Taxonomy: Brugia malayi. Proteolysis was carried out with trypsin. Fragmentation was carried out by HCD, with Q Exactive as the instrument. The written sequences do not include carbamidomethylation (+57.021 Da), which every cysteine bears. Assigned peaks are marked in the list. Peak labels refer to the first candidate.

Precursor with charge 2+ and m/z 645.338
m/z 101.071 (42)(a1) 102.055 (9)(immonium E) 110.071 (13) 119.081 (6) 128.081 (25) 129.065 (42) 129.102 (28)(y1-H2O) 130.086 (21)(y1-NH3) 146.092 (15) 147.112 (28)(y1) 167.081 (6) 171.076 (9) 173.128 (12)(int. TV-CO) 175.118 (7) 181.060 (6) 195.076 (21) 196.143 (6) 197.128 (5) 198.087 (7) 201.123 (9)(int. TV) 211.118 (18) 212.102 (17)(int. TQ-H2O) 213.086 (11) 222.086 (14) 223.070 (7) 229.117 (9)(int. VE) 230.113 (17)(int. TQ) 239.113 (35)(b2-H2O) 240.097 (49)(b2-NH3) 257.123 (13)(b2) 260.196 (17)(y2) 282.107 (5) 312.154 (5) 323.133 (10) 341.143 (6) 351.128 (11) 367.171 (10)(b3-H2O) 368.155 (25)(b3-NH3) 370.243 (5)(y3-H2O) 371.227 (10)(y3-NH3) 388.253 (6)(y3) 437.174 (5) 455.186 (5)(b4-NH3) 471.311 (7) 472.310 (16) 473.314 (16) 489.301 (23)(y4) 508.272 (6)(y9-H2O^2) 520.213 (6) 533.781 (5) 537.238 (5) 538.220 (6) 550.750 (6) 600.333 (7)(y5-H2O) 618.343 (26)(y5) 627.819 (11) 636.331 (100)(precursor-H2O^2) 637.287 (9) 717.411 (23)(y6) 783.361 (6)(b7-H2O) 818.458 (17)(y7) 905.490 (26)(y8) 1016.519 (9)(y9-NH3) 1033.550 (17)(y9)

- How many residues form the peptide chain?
  The peptide is 11 residues long.

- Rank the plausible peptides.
  QQQSTVETQLK (99%)

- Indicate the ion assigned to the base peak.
  The ion precursor-H2O^2 accounts for m/z 636.331: the whole peptide after loss of water.

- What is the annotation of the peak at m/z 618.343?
  For m/z 618.343, the assignment is y5: the last 5 residues (ETQLK), charge 1+.